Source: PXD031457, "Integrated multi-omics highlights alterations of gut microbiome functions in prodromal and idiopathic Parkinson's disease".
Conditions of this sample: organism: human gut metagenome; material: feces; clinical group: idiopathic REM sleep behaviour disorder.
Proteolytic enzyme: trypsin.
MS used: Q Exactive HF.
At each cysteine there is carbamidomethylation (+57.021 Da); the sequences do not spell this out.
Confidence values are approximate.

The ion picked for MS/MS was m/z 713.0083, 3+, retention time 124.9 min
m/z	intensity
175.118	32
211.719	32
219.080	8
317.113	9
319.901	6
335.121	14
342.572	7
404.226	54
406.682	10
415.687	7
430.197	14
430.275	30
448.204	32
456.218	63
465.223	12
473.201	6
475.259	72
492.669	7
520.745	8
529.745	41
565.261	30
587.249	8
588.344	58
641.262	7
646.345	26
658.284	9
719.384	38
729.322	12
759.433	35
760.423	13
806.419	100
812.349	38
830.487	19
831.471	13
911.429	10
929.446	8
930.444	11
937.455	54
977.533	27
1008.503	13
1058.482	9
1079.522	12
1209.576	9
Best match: M(+15.99)PDLNAASLEAAMSMIAGTAR
How sure: very high
Lower-ranked matches: none close
Modified residues: oxidation on M1 | Calculated monoisotopic mass: 2136.0013 Da | Intensity explained: 50% | Backbone bonds with an ion: 14 of 20 | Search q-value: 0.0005 | Observed mass: 2136.003 Da | Order taken from the database: M1-L4, S8-L9, G18-A20
Fragment annotation:
- y1, 175.12
- internal-MS, 219.08
- y4, 404.23
- b4, 473.20
- y5, 475.26
- b5, 587.25
- y6, 588.34
- b6-NH3, 641.26
- b6, 658.28
- y7, 719.38
- b7, 729.32
- y8, 806.42
- b9-H2O, 911.43
- b9, 929.45
- y9, 937.46
- y10, 1008.50
- b10, 1058.48
- y11, 1079.52